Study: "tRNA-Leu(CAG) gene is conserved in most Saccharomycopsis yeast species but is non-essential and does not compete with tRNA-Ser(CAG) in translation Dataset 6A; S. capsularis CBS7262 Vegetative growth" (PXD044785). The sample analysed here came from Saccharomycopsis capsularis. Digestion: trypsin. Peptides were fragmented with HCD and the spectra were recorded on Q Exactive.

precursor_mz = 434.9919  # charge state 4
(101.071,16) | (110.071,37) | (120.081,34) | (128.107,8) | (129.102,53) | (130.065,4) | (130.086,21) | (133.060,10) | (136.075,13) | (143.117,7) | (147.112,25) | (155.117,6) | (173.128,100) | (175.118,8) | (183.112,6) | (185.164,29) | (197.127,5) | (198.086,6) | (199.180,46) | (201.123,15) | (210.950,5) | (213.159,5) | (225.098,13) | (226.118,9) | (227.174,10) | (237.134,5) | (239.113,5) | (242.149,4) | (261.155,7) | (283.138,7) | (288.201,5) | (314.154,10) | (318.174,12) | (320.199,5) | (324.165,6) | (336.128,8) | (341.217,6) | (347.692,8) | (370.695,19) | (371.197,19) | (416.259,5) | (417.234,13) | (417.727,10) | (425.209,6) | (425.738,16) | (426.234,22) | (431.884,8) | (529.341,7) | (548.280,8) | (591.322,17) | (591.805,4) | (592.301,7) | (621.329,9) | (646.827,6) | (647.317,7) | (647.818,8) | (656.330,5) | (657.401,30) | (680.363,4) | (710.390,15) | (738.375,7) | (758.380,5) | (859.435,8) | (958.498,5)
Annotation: 101.071 is imm. Q, 110.071 is imm. H, 120.081 is imm. F, 129.102 is y1-H2O, 130.086 is y1-NH3, 147.112 is y1, 199.180 is a2, 227.174 is b2, 261.155 is y2, 318.174 is y3, 324.165 is int SHV, 425.209 is int SHVT, 548.280 is y10^2+, 591.805 is y11^2+, 621.329 is y6, 646.827 is y12-H2O^2+, 647.317 is y12-NH3^2+, 647.818 is y12-NH3^2+ isotope, 710.390 is b13^2+, 758.380 is y7, 859.435 is y8, 958.498 is y9
Sequence: ILSIQSHVTHGFVGNK
Confidence: 99%
Chemical formula: C78H125N23O22; Monoisotopic mass: 1735.9370 Da; Explained intensity: 41%; Bonds covered: 10 of 15; Source protein: pyridoxal kinase (DASC09_000700, A0AAV5QE70); Location: 9-24; Observed mass: 1735.938 Da; Residues whose order the peaks leave open: S3-Q5, G11-V13